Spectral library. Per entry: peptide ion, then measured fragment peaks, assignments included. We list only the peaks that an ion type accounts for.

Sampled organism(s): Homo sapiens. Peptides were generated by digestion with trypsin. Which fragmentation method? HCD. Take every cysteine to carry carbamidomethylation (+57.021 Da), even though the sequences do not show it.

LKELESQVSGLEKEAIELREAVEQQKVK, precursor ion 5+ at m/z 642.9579
MZ=129.102 intensity=9999 id=y1-H2O
MZ=130.086 intensity=688 id=y1-NH3
MZ=147.113 intensity=1433 id=y1
MZ=215.139 intensity=2387 id=int. EL-CO
MZ=216.098 intensity=1665 id=int. SQ
MZ=240.135 intensity=1578 id=int. KE-H2O
MZ=242.187 intensity=1379 id=b2
MZ=243.134 intensity=2138 id=int. EL
MZ=246.182 intensity=1099 id=y2
MZ=258.145 intensity=1020 id=int. KE
MZ=371.229 intensity=1664 id=b3
MZ=372.177 intensity=663 id=int. ELE
MZ=484.318 intensity=1017 id=b4
MZ=500.273 intensity=704 id=int. KELE
MZ=595.348 intensity=621 id=b5-H2O
MZ=613.359 intensity=965 id=b5
MZ=630.395 intensity=817 id=y5
MZ=633.365 intensity=685 id=y16 3+
MZ=664.388 intensity=2304 id=y11 2+
MZ=714.071 intensity=959 id=y18 3+
MZ=733.076 intensity=1555 id=y19 3+
MZ=759.439 intensity=650 id=y6
MZ=762.088 intensity=5414 id=y20 3+
MZ=785.449 intensity=745 id=y13 2+
MZ=795.113 intensity=2395 id=y21 3+
MZ=818.120 intensity=875 id=b22 3+
MZ=820.968 intensity=1836 id=y14 2+
MZ=828.447 intensity=2307 id=b7
MZ=861.131 intensity=1321 id=b23 3+
MZ=866.808 intensity=1388 id=y23 3+
MZ=876.492 intensity=889 id=y15-H2O 2+
MZ=885.490 intensity=2466 id=y15 2+
MZ=909.820 intensity=1308 id=y24 3+
MZ=949.542 intensity=1730 id=y16 2+
MZ=1014.063 intensity=749 id=y17 2+
MZ=1014.565 intensity=1691 id=y17 2+ isotope
MZ=1142.637 intensity=950 id=y20 2+
Reliability: 99%

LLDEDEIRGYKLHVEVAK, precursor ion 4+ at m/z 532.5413
MZ=129.102 intensity=8384 id=y1-H2O
MZ=130.086 intensity=5831 id=y1-NH3
MZ=136.076 intensity=6619 id=immonium Y
MZ=147.113 intensity=7289 id=y1
MZ=199.180 intensity=9999 id=a2
MZ=200.139 intensity=1410 id=y2-H2O
MZ=201.123 intensity=2839 id=y2-NH3
MZ=209.139 intensity=1251 id=int. HV-CO
MZ=217.082 intensity=4544 id=int. DE-CO
MZ=218.150 intensity=3590 id=y2
MZ=227.175 intensity=1740 id=b2
MZ=229.118 intensity=3229 id=int. LD
MZ=237.134 intensity=2119 id=int. HV
MZ=245.076 intensity=1867 id=int. DE
MZ=251.150 intensity=2193 id=int. LH
MZ=317.218 intensity=1655 id=y3
MZ=341.697 intensity=2596 id=y6 2+
MZ=446.259 intensity=2714 id=y4
MZ=465.245 intensity=1136 id=int. HVEV
MZ=545.329 intensity=2276 id=y5
MZ=595.987 intensity=1564 id=y15 3+
MZ=634.330 intensity=3796 id=y16 3+
MZ=682.388 intensity=3358 id=y6
MZ=783.405 intensity=1212 id=b13-NH3 2+
MZ=795.474 intensity=1173 id=y7
MZ=828.958 intensity=1206 id=y14 2+
MZ=893.476 intensity=1710 id=y15 2+
MZ=950.990 intensity=2657 id=y16 2+
Reliability: 99%

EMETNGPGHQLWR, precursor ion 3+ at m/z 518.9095
MZ=110.072 intensity=3428 id=immonium H
MZ=158.092 intensity=913 id=y1-NH3
MZ=159.092 intensity=895 id=immonium W
MZ=175.119 intensity=7765 id=y1
MZ=233.095 intensity=2627 id=a2
MZ=243.080 intensity=3730 id=b2-H2O
MZ=344.171 intensity=1369 id=y2-NH3
MZ=361.198 intensity=6124 id=y2
MZ=370.204 intensity=5291 id=y5 2+
MZ=372.123 intensity=1008 id=b3-H2O
MZ=398.714 intensity=1538 id=y6 2+
MZ=447.241 intensity=4991 id=y7 2+
MZ=474.283 intensity=6611 id=y3
MZ=475.752 intensity=7936 id=y8 2+
MZ=524.258 intensity=3297 id=y9-NH3 2+
MZ=532.773 intensity=1222 id=y9 2+
MZ=533.276 intensity=1385 id=y9 2+ isotope
MZ=574.785 intensity=2045 id=y10-NH3 2+
MZ=583.297 intensity=1036 id=y10 2+
MZ=583.798 intensity=1045 id=y10 2+ isotope
MZ=584.331 intensity=1500 id=y4-H2O
MZ=585.318 intensity=2259 id=y4-NH3
MZ=602.341 intensity=9999 id=y4
MZ=638.813 intensity=1294 id=y11-H2O 2+
MZ=639.313 intensity=1621 id=y11-H2O 2+ isotope
MZ=739.400 intensity=3888 id=y5
MZ=796.421 intensity=4185 id=y6
MZ=893.474 intensity=2703 id=y7
MZ=950.496 intensity=1936 id=y8
Reliability: 99%